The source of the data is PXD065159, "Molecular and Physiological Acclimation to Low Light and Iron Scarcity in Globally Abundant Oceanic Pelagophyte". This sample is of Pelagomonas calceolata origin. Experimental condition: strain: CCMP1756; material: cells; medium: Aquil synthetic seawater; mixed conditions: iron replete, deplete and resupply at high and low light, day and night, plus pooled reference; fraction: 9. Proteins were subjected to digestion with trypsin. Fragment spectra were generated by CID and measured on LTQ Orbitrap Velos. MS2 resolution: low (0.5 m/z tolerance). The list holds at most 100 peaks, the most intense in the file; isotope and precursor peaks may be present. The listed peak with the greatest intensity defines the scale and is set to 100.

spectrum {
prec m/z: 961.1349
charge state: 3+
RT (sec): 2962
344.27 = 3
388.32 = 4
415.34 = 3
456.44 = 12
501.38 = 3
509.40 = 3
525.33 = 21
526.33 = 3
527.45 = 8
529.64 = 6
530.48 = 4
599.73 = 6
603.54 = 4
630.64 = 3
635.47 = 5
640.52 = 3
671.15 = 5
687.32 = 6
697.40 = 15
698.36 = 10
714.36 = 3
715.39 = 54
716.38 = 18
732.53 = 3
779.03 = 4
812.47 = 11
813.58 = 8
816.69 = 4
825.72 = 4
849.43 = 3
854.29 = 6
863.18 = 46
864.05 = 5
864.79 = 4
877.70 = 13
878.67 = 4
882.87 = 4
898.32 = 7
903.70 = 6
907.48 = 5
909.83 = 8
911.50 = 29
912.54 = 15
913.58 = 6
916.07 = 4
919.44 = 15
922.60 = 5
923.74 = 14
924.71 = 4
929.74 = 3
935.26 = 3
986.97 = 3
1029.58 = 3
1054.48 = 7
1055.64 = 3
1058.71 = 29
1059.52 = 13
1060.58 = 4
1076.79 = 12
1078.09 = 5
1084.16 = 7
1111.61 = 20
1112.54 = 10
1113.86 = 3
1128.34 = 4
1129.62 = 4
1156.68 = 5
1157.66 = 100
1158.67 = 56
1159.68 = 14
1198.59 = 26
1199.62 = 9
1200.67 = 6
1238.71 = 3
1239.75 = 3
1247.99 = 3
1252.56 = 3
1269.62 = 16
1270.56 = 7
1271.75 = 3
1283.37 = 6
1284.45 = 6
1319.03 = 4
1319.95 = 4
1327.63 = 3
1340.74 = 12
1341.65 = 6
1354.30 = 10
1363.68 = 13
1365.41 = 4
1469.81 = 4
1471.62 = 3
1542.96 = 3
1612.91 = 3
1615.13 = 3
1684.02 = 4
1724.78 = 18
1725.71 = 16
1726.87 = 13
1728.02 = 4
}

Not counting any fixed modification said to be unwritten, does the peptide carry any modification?
Yes. To be listed: a TMT 6/10/11-plex tag on the N-terminus.

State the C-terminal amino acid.
Residue: arginine (R).

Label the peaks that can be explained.
388.32 y(4)
525.33 y(5) +H
697.40 y(7) +GD
1054.48 y(10) +LED
1111.61 y(11) +G
1198.59 y(12) +S
1269.62 y(13) +A
635.47 y(13)++
1340.74 y(14) +A
1469.81 y(15) +E
779.03 y(16)++ +S
1724.78 y(18) +PA
863.18 y(18)++
715.39 b(5)
911.50 b(7) +PV
456.44 b(7)++
1058.71 b(8) +F
1157.66 b(9) +V
1612.91 b(14)
1684.02 b(15) +A
1354.30 b(26)++
1252.56 y(13)-NH3
1129.62 a(9)
812.47 b(6) or y(8)
526.33 y(5) isotope
716.38 b(5) isotope
1055.64 y(10) isotope
1059.52 b(8) isotope
1112.54 y(11) isotope
1158.67 b(9) isotope
1199.62 y(12) isotope
1270.56 y(13) isotope
1341.65 y(14) isotope
1725.71 y(18) isotope

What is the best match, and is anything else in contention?
[+229.1629]-DQNGAPVFVPASEAASGLEDGDHAAAR, 0.99

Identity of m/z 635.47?
The signal at m/z 635.47 is annotated y(13)++: the last 13 residues (ASGLEDGDHAAAR), charge 2+.